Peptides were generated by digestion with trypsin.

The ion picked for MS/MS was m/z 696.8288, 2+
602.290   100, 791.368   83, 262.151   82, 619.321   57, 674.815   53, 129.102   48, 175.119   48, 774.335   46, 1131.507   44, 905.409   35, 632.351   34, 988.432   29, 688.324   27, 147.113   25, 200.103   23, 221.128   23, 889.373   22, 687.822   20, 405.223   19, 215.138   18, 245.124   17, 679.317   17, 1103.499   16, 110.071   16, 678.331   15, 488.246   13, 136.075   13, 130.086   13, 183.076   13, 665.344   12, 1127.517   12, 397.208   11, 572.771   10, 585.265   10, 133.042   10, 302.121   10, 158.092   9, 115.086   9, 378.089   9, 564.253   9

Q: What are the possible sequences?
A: TFRVDGDNPESR (0.99)

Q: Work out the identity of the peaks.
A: 175.119 (y1), 262.151 (y2), 488.246 (y4), 602.290 (y5), 774.335 (y7), 889.373 (y8), 988.432 (y9), 572.771 (y10(2+)), 405.223 (b3), 619.321 (b5), 791.368 (b7), 905.409 (b8), 1131.507 (b10), 158.092 (y1-NH3), 245.124 (y2-NH3), 585.265 (y5-NH3), 1127.517 (y10-NH3), 564.253 (y10-NH3(2+)), 221.128 (a2), 687.822 (parent-H2O(2+)), 688.324 (parent-H2O(2+) M+1)

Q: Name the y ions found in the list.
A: y1, y2, y4, y5, y7, y8, y9 and y10.